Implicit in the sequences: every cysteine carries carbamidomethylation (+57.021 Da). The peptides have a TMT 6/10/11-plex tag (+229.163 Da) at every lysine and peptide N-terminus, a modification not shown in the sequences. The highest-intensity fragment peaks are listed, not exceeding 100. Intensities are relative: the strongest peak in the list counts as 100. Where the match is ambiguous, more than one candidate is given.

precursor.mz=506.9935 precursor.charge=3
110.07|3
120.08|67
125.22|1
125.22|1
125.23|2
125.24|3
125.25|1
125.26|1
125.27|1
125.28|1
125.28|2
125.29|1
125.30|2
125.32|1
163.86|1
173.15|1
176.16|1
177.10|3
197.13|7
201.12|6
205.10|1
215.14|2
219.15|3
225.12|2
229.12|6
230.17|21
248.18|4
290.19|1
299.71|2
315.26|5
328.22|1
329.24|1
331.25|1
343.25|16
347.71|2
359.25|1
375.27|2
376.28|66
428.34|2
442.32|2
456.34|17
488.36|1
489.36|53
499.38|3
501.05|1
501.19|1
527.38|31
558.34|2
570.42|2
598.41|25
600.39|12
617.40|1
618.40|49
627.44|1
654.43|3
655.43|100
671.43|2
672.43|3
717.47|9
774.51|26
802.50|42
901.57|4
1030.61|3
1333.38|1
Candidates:
  LLAAGFVELK (99%)
Molecular formula: C67[13C]8H125N13[15N]2O17; Precursor mass error: -0.0 ppm; Intensity explained: 89%; Bonds covered: 9 of 9; Neutral mass: 1517.959 Da
Annotation:
| m/z | ion |
|---|---|
| 655.43 | b5 |
| 120.08 | imm F |
| 376.28 | y1 |
| 489.36 | y2 |
| 618.40 | y3 |
| 802.50 | b6 |
| 527.38 | b3 |
| 774.51 | a6 |
| 598.41 | b4 |
| 230.17 | cleaved tag |
| 456.34 | b2 |
| 343.25 | b1 |
| 600.39 | y3-H2O |
| 717.47 | y4 |
| 229.12 | int VE |
| 201.12 | int VE-CO |
| 315.26 | a1 |
| 901.57 | b7 |
| 1030.61 | b8 |
| 499.38 | a3 |
| 177.10 | int GF-CO |
| 570.42 | a4 |
| 428.34 | a2 |
| 359.25 | y1-NH3 |
| 627.44 | a5 |
| 205.10 | int GF |

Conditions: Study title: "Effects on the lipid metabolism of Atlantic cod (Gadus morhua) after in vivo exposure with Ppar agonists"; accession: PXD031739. The sample comes from Gadus morhua. Juvenile male Atlantic cod were injected with the Ppar agonists WY-14,643 or GW501516 at low and high dose, or with solvent control. Liver proteomics with TMT 10-plex labelling was used to study effects on lipid metabolism. Liver lysed in urea, trypsin digested, TMT 10-plex labelled, high-pH reversed-phase fractionated into 8 fractions, 2-hour nano-LC gradient, Q Exactive HF. Enzyme: trypsin. MS2 fragmentation method: HCD.